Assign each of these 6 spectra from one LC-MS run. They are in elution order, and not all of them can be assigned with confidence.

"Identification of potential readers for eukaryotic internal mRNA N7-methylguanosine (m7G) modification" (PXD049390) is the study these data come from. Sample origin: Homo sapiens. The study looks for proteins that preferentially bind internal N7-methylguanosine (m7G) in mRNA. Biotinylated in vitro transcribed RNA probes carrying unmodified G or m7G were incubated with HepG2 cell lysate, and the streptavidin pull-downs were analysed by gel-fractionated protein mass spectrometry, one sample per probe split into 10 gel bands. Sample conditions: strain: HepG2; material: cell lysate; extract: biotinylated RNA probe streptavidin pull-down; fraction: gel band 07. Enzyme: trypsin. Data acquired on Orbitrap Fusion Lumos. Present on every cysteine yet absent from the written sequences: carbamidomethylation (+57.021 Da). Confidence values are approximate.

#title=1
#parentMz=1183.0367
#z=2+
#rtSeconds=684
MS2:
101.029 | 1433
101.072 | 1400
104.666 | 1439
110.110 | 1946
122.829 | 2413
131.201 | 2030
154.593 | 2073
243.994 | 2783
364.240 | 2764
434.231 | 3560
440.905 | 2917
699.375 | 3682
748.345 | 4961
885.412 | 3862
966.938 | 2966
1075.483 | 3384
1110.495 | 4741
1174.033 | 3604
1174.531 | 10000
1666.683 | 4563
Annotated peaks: 101.072 immonium Q; 434.231 y4; 699.375 b7; 748.345 y7; 885.412 y8; 1075.483 y20++; 1110.495 y10-NH3; 1174.033 parent-H2O++; 1174.531 parent-NH3++; 1666.683 y15
Proposed sequence: KSASPEVSEGHENQHGQESEAK - 0.60
Precursor neutral mass: 2364.059 Da

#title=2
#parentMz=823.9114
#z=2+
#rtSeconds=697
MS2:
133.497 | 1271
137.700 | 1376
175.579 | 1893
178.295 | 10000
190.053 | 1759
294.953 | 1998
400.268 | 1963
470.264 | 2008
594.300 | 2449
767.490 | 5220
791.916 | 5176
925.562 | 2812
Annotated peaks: 190.053 b1; 400.268 y3; 767.490 y7; 791.916 parent-CH4SO++; 925.562 y9
Proposed sequence: [Acetyl]-M[Oxidation]TENSTSAPAAKPKR - 0.90
Protein: Histone H1.0 (H1-0, P07305)
Precursor neutral mass: 1645.808 Da
Order not fixed by the main ion series: T2-T6, S7-A8, P9-K12, P13-R15

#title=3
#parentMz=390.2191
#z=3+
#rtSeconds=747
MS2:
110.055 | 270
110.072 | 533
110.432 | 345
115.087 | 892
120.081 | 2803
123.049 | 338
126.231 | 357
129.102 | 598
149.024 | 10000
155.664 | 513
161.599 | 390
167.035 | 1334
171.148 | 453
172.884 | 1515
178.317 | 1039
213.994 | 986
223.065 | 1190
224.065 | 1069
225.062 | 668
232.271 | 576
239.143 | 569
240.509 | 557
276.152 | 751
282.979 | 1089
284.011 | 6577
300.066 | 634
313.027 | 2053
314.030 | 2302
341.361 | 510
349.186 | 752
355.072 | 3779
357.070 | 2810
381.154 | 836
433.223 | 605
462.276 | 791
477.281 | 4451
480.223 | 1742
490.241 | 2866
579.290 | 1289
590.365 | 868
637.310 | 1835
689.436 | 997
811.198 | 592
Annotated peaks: 110.072 immonium H; 129.102 y1-H2O; 239.143 y4++; 381.154 b4; 477.281 y4; 480.223 b5; 579.290 b6; 590.365 y5; 689.436 y6
Proposed sequence: DGAHVVISSRK - 0.90
Protein: Dehydrogenase/reductase SDR family member 2, mitochondrial (DHRS2, Q13268)
Precursor neutral mass: 1167.635 Da
Order not fixed by the main ion series: D1-H4, S8-K11

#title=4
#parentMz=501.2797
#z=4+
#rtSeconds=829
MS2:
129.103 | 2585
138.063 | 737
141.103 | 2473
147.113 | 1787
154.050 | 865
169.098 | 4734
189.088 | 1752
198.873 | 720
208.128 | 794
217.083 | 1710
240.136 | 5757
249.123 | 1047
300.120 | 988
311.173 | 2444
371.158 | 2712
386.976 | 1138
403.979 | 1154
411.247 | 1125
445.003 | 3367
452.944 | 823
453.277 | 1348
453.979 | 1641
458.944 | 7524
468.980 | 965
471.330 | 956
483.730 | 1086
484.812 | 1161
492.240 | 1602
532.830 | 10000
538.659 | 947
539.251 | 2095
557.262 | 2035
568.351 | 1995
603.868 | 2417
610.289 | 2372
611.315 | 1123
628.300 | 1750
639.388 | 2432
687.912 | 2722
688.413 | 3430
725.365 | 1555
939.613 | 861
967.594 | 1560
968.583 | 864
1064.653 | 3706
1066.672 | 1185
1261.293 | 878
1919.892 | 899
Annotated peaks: 129.103 y1-H2O; 141.103 internal-AP-CO; 147.113 y1; 169.098 internal-AP; 189.088 a2; 217.083 b2; 240.136 internal-APA; 300.120 b3-H2O; 311.173 internal-APAA; 371.158 b4-H2O; 458.944 y14+++; 471.330 y4; 532.830 y10++; 538.659 y17+++; 539.251 b6-H2O; 557.262 b6; 568.351 y11++; 603.868 y12++; 610.289 b7-H2O; 628.300 b7; 639.388 y13++; 687.912 y14++; 688.413 y14++ M+1; 967.594 y9; 1064.653 y10
Proposed sequence: SETAPAAPAAAPPAEKAPVKK - 0.99
Protein: Histone H1.2 (H1-2, P16403)
Precursor neutral mass: 2001.090 Da
Order not fixed by the main ion series: S1-E2, T3-A4, P5-A6, P13-A17, P18-K20

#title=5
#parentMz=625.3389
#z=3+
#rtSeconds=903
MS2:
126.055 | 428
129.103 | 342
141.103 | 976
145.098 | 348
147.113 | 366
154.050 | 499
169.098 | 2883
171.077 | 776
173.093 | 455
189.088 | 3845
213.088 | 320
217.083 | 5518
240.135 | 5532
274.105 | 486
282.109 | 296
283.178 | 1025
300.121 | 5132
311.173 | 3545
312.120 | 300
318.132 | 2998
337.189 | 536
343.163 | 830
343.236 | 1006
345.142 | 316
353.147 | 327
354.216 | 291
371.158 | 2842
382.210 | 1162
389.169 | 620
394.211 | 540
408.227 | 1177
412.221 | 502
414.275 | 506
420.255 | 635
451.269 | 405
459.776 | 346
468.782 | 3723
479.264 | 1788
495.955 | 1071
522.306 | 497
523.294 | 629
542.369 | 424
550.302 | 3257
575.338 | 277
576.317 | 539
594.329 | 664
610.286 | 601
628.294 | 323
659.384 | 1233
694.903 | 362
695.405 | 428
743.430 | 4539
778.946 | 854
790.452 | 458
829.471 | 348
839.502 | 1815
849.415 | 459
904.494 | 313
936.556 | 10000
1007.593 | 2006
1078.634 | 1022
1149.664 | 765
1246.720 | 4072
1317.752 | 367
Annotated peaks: 129.103 y1-H2O; 141.103 internal-AP-CO; 145.098 internal-TA-CO; 147.113 y1; 169.098 internal-AP; 173.093 internal-TA; 189.088 a2; 217.083 b2; 240.135 internal-APA; 300.121 b3-H2O; 311.173 internal-APAA; 318.132 b3; 337.189 internal-PAAP; 343.236 y3; 371.158 b4-H2O; 389.169 b4; 408.227 internal-PAAPA; 414.275 y4; 420.255 y8++; 459.776 y9-H2O++; 468.782 y9++; 479.264 internal-PAAPAA; 542.369 y5; 575.338 y12++; 594.329 internal-PPAEKA; 610.286 b7-H2O; 628.294 b7; 659.384 y14++; 694.903 y15++; 695.405 y15++ M+1; 743.430 y16++; 778.946 y17++; 829.471 y18++; 839.502 y8; 849.415 b10-H2O; 936.556 y9; 1007.593 y10; 1078.634 y11; 1149.664 y12; 1246.720 y13; 1317.752 y14
Proposed sequence: SETAPAAPAAAPPAEKAPVK - 0.99
Protein: Histone H1.2 (H1-2, P16403)
Precursor neutral mass: 1872.995 Da
Order not fixed by the main ion series: S1-E2, P13-E15, P18-V19

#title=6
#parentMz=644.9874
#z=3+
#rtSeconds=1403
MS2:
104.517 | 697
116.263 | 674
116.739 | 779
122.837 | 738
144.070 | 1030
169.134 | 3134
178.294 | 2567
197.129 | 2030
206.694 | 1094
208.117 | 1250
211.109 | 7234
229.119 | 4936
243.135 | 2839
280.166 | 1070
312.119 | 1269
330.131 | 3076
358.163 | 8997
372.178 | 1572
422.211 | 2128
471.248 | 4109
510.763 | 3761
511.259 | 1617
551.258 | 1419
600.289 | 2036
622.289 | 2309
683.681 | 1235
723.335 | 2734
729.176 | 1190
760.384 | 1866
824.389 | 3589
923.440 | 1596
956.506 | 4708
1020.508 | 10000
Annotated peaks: 169.134 internal-PV-CO; 197.129 internal-PV; 211.109 b2-H2O; 229.119 b2; 243.135 internal-EL; 312.119 internal-EEA-H2O; 330.131 internal-EEA; 358.163 b3; 372.178 internal-ELE; 422.211 y4; 471.248 b4; 510.763 y10++; 551.258 y5; 600.289 b5; 622.289 y6; 723.335 y7; 760.384 y8-CH4SO; 824.389 y8; 923.440 y9; 956.506 y10-CH4SO; 1020.508 y10
Proposed sequence: [Acetyl]-SVELEEALPVTTAEGM[Oxidation]AK - 0.99
Protein: Histone H1.10 (H1-10, Q92522)
Precursor neutral mass: 1931.940 Da
Order not fixed by the main ion series: S1-V2, E6-L8, G15-K18